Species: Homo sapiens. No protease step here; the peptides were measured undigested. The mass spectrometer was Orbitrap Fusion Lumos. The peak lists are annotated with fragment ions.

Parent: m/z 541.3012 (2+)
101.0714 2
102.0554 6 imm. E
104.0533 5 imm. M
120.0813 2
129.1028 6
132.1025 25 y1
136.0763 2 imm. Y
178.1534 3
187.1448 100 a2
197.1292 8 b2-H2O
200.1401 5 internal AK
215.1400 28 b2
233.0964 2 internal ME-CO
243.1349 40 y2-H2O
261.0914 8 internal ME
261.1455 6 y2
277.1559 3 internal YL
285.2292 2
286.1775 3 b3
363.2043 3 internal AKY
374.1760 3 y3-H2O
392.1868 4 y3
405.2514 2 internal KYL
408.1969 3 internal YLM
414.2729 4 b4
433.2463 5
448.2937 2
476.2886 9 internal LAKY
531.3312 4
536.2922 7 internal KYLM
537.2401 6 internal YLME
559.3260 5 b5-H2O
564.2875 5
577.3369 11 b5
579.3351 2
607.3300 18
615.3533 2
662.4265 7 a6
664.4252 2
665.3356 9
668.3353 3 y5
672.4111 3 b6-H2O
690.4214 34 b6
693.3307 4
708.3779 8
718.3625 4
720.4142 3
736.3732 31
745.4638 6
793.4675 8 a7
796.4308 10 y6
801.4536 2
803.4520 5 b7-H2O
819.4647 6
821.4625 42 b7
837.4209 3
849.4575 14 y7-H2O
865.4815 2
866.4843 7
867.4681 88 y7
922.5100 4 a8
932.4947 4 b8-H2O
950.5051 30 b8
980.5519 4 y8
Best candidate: TLAKYLMEL
Chance of being right: 99%
Next best: -
Elemental formula: C50H84N10O14S
Theoretical neutral mass: 1080.5889 Da
Matched intensity: 80%
Precursor neutral mass: 1080.588 Da
Order not shown by the fragments: none